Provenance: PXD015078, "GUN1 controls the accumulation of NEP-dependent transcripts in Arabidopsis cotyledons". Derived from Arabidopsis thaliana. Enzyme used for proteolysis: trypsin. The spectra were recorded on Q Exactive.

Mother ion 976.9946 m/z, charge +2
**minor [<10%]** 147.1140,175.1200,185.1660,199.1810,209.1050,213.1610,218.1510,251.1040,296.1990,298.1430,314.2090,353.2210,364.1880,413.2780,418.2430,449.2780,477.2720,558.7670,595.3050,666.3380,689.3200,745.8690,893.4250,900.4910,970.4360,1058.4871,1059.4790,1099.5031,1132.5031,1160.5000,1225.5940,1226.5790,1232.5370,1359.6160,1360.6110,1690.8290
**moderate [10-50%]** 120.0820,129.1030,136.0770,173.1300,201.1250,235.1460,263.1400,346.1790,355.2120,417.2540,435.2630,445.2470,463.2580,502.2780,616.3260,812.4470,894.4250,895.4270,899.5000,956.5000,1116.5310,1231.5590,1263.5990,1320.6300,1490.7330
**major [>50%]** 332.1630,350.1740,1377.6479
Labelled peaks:
147.11	y1
218.15	y2
355.21	y3
502.28	y4
616.33	y5
812.45	y7
956.50	y9
1116.53	y10
558.77	y10²⁺
1263.60	y11
1320.63	y12
1377.65	y13
689.32	y13²⁺
1490.73	y14
745.87	y14²⁺
1690.83	y16
263.14	b2
350.17	b3
463.26	b4
129.10	y1-H2O
201.13	y2-NH3
1099.50	y10-NH3
1359.62	y13-H2O
1360.61	y13-NH3
332.16	b3-H2O
445.25	b4-H2O
895.43	b17-NH3²⁺
235.15	a2
435.26	a4
209.11	internal HA
251.10	internal YS
296.20	internal SLI-H2O
314.21	internal SLI
346.18	internal YSL-H2O
364.19	internal YSL
477.27	internal YSLI
595.31	internal PVNFH
666.34	internal PVNFHA
120.08	immonium F
136.08	immonium Y
ID: VYSLIGGFC(+57.02)GSPVNFHAK - confident, 99%
PTMs: carbamidomethylation on C9; Error: +6.8 ppm; Cleavages seen: 14 of 17; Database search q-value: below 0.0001; Order not fixed by the main ion series: V1-Y2, G10-S11, P12-V13